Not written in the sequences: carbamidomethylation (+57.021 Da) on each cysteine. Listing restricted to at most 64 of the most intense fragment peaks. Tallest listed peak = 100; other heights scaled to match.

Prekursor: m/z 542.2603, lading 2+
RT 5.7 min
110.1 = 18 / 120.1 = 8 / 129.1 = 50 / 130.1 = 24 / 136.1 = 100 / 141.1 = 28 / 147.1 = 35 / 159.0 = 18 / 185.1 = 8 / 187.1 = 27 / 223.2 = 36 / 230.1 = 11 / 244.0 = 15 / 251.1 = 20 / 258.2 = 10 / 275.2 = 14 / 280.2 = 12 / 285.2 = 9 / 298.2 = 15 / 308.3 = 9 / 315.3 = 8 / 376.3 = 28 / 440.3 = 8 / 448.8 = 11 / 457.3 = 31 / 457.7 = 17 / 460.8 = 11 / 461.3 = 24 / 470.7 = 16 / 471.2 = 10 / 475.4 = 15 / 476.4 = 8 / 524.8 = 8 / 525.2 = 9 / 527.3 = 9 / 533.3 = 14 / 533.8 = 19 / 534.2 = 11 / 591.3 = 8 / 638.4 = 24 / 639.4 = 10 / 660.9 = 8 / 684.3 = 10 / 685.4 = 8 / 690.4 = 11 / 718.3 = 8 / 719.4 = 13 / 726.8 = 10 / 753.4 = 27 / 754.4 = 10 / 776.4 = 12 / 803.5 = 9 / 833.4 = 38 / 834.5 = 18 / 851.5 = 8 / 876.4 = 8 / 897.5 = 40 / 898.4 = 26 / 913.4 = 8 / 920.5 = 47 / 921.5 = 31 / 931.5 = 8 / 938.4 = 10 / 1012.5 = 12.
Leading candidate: YSNEEWKK
Chance of being right: 99%
Mass error: +2.6 ppm
Cleavages seen: 6 of 7
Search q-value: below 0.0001
Neutral mass: 1082.506 Da
What each peak is: 147.1: y1, 275.2: y2, 461.3: y3, 719.4: y5, 833.4: y6, 920.5: y7, 251.1: b2, 129.1: y1-18, 258.2: y2-17, 223.2: a2, 533.3: precursor-18^2+, 159.0: imm(W), 834.5: y6 iso1, 921.5: y7 iso1

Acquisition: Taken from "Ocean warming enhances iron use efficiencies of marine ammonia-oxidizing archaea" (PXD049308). Source species: Nitrosopumilus maritimus SCM1. Sample conditions: strain: SCM1; material: whole cells; medium: trace metal clean medium with 1 mM ammonia. The peptides result from digestion with trypsin. MS instrument: Orbitrap Fusion. Fragment m/z values are accurate only to about 0.5.